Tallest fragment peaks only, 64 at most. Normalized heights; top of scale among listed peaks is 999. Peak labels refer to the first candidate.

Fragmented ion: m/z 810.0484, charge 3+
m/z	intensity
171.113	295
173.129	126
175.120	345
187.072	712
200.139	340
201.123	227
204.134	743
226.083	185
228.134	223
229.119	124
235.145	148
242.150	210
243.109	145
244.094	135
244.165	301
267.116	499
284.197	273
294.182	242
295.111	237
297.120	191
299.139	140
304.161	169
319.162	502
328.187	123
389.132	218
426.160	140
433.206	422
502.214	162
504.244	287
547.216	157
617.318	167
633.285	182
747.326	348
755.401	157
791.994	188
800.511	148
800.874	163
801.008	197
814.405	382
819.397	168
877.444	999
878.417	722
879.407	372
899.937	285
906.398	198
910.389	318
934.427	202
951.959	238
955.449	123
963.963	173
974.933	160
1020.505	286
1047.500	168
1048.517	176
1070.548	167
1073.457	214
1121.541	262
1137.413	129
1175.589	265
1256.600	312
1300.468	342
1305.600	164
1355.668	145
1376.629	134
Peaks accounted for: 204.134 y2 +GK, 319.162 y3 +N[Deamidated], 433.206 y4 +N, 504.244 y5 +A, 633.285 y6 +E, 747.326 y7 +N, 910.389 y8 +Y, 1073.457 y9 +Y, 899.937 y15^2, 963.963 y16^2 +Q, 1020.505 y17^2 +L, 1121.541 y19^2 +SD, 187.072 b2 +GE, 389.132 b4 +SD, 502.214 b5 +L, 1256.600 b11, 1355.668 b12 +V, 955.449 y16-NH3^2, 328.187 internal IDV
Top candidate: GESDLQLERIDVYYNEANN[Deamidated]GK
Estimated probability: 99%
Modified residues: deamidation on N19; Molecular formula: C103H158N28O40; Mass error: +1.8 ppm; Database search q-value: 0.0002; From protein: Tubulin beta chain (tbb-1, O17921); Residues: 38-58; Precursor neutral mass: 2427.123 Da; Stretches of unproven order: G1-E2, S3-D4, L7-D11, G20-K21

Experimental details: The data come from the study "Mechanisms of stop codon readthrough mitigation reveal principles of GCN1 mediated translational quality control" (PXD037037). The study covers Caenorhabditis elegans and Homo sapiens. The protease here was trypsin. Acquired on Q Exactive HF with HCD.